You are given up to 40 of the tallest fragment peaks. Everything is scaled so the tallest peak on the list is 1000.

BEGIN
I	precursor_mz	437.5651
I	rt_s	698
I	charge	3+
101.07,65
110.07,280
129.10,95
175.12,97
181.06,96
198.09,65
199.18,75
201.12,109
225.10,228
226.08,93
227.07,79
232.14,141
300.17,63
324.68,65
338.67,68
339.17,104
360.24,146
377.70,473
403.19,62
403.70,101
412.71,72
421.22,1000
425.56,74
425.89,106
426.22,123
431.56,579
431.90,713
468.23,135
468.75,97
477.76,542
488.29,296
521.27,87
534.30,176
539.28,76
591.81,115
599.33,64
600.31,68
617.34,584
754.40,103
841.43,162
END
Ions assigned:
m/z 421.22: y7++
m/z 431.90: p-H2O+++ M+1
m/z 617.34: y5
m/z 431.56: p-H2O+++
m/z 477.76: y8++
m/z 377.70: y6++
m/z 488.29: y4
m/z 110.07: imm H
m/z 225.10: int. SH
m/z 534.30: y9++
m/z 841.43: y7
m/z 360.24: y3
m/z 232.14: y2
m/z 591.81: y10++
m/z 201.12: int. LS
m/z 339.17: b3-H2O
m/z 754.40: y6
m/z 175.12: y1
m/z 226.08: b2-H2O
m/z 227.07: b2-NH3
m/z 539.28: b5-H2O
m/z 412.71: y7-NH3++
m/z 338.67: b6-H2O++
m/z 600.31: y5-NH3
m/z 101.07: a1
m/z 599.33: y5-H2O
m/z 300.17: y5-H2O++
m/z 403.19: b7-H2O++
Leading candidate: QDLLSHEQKGR - 99%
Mods: none
Monoisotopic mass: 1309.6739 Da
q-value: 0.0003
Precursor neutral mass: 1309.673 Da
Order not shown by the fragments: none

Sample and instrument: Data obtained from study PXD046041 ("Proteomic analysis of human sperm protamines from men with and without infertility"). Organism(s): Homo sapiens. Sample conditions: material: sperm; extract: acid-extracted protamines, gel bands of protamine 1 and 2. The peptides result from digestion with trypsin. The data come from Orbitrap Fusion Lumos.